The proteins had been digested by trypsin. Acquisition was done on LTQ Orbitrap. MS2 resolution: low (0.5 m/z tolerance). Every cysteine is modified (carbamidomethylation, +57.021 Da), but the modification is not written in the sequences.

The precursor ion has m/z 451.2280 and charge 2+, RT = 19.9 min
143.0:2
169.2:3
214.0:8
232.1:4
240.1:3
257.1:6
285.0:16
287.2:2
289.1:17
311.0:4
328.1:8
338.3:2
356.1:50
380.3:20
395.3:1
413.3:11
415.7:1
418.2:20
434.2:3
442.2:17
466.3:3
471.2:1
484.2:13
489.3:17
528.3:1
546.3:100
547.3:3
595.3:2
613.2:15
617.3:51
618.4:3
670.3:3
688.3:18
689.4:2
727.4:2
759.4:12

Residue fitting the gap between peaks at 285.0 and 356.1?
That is a gap of 71.1, so it matches alanine (A) (residue mass 71.0).

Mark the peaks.
  232.1 y2
  289.1 y3
  418.2 y4
  489.3 y5
  546.3 y6
  617.3 y7
  688.3 y8
  759.4 y9
  380.3 y9²⁺
  143.0 b2
  285.0 b4
  356.1 b5
  413.3 b6
  484.2 b7
  613.2 b8
  727.4 b10
  471.2 y5-H2O
  466.3 b7-H2O
  595.3 b8-H2O
  257.1 a4
  328.1 a5
  442.2 parent-H2O²⁺
  547.3 y6 13C
  618.4 y7 13C
  689.4 y8 13C

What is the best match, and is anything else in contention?
- AAAAAGAEGGR - very strong

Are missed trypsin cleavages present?
Zero.

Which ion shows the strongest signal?
Peak m/z 546.3 -> y6: the last 6 residues (GAEGGR), charge 1+.

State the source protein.
Major ampullate spidroin 3B variant 1 (MaSp3B1, A0A8X6QY90), residues 205 to 215.

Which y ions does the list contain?
y2, y3, y4, y5, y6, y7, y8 and y9.